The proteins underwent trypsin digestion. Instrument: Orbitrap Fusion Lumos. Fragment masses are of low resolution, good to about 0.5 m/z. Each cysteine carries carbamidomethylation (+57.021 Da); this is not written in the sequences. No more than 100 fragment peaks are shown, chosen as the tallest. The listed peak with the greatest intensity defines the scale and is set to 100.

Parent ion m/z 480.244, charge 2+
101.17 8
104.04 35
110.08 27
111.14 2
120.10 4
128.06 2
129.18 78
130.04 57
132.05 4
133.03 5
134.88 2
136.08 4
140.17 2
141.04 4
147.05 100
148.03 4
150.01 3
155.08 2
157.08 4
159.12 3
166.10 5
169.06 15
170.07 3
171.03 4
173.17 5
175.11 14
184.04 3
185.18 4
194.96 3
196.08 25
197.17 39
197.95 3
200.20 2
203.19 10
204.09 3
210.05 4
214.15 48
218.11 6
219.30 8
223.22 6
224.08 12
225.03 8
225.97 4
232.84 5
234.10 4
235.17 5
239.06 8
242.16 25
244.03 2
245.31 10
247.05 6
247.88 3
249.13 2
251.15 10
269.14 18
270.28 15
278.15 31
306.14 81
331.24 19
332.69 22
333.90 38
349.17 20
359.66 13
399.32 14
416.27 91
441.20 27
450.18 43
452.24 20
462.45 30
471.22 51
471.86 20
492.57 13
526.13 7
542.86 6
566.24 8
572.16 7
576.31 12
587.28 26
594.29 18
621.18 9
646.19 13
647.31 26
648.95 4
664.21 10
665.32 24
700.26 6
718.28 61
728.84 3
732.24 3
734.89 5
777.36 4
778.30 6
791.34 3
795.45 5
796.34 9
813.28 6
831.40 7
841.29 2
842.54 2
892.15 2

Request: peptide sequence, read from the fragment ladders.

The precursor appears at m/z 480.244 with charge 2+; its neutral mass is 958.473 Da.

y series (read from the C-terminus; start 19.018, water plus a proton):
y1 147.05: +128.03 = K/Q
y2 278.15: +131.10 = M
y3 349.17: +71.02 = A
y4 450.18: +101.01 = T
y5 587.28: +137.10 = H
y6 718.28: +131.00 = M
y7 831.40: +113.12 = L/I
From the end of the y ladder to the whole peptide (MH+): 128.08 = K/Q

From a start of one proton (1.007), the b ions read from the N-terminal end:
b2 242.16: +241.15 = a gap, perhaps K/Q + L/I
b? 813.28: +571.12 = a gap, left open
Remainder from the last b ion to MH+ minus water: 128.19 = K/Q

Result: QIMHTAMK, 958.473 Da (calculated). Telling L from I or K from Q takes more than these masses.

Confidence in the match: confident, 99%
Marked peaks: Imm-M = 104.04 | Imm-H = 110.08 | y1+ = 147.05 | a2+ = 214.15 | b2-H2O+ = 224.08 | b2+ = 242.16 | y2+ = 278.15 | b5++ = 306.14 | y3-H2O+ = 331.24 | y3+ = 349.17 | y6++ = 359.66 | y7++ = 416.27 | y4+ = 450.18 | precursor-H2O++ = 471.22 | y5+ = 587.28 | b5-NH3+ = 594.29 | b6-H2O+ = 664.21 | b6-NH3+ = 665.32 | y6-H2O+ = 700.26 | y6+ = 718.28 | b7-NH3+ = 796.34 | b7+ = 813.28 | y7+ = 831.40